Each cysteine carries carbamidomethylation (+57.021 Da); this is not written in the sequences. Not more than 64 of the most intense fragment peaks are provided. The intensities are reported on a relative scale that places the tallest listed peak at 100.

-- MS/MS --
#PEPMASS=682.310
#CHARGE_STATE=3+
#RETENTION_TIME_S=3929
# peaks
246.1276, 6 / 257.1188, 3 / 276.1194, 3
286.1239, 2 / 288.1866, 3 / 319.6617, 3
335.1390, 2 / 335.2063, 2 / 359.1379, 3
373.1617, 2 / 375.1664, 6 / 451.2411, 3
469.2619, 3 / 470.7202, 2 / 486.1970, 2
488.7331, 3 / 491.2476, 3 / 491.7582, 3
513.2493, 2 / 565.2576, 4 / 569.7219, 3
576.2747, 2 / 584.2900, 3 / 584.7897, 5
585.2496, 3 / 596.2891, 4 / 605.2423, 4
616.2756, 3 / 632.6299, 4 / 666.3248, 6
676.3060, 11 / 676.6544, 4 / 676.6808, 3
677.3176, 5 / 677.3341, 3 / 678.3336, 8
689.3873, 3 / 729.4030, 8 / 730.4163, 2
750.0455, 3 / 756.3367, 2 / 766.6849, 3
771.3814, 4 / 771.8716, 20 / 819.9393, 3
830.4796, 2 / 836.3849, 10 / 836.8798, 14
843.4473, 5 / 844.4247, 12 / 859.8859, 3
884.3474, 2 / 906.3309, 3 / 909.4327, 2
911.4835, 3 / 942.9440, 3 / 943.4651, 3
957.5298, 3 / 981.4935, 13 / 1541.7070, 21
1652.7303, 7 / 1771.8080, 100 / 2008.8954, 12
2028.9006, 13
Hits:
1. CLTEGMWWHDFLFFR (confidence 99%)
Monoisotopic mass: 2043.9124 Da
Share of listed intensity explained: 51%
Bond coverage: 10 of 14
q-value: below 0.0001
Protein match: Uncharacterized protein (D1632_05550, A0A3M7LFU7)
Position in protein: 55-69
Neutral mass: 2043.908 Da
Identified fragments: 1771.81 = y13; 1541.71 = y11; 981.49 = y7; 844.42 = y6; 676.31 = precursor-H2O(3+); 729.40 = y5; 1652.73 = y12-H2O; 246.13 = a2; 375.17 = b3; 584.79 = y8(2+) iso1; 584.29 = y8(2+); 469.26 = y3; 942.94 = y14(2+); 491.25 = y7(2+); 677.33 = y9(2+); 451.24 = y3-H2O; 486.20 = b4-H2O; 373.16 = internal WW

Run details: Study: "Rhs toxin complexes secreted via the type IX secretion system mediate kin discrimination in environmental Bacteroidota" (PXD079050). Organism of origin: Chryseobacterium nematophagum. Sample details: material: culture supernatant (secreted proteins); genotype: wild type; time: overnight culture; extract: TCA precipitation. The enzyme used for digestion was trypsin. The peptides were measured on timsTOF HT.